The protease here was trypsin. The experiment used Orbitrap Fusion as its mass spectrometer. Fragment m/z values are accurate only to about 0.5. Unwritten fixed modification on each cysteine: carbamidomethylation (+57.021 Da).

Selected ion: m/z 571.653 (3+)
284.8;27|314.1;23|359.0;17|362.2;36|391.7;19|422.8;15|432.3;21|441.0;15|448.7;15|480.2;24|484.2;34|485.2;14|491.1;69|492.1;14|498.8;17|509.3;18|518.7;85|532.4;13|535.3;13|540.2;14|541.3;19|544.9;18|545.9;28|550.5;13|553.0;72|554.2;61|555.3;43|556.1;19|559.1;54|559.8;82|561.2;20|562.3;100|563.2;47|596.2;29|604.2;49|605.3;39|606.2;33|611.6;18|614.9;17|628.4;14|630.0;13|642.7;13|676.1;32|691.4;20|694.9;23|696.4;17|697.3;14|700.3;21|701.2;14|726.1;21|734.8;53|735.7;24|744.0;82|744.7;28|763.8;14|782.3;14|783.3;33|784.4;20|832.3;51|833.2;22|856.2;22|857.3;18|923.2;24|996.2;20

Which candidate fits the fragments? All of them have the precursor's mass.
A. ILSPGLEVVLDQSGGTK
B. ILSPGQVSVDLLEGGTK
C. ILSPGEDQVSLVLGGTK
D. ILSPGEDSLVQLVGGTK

ILSPGQVSVDLLEGGTK, option B. How many b and y ions does each candidate match? 4 for A, 12 for B, 5 for C and 5 for D.

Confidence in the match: confident, 99%
Matched peaks: 314.1 b3 | 362.2 y4 | 391.7 b8^2 | 491.1 y5 | 492.1 y5 M+1 | 498.8 b10^2 | 559.8 y11^2 | 596.2 b6 | 604.2 y6 | 676.1 b13^2 | 700.3 y14^2 or y7-17 | 744.0 y15^2 | 782.3 b8 | 832.3 y8 | 833.2 y8 M+1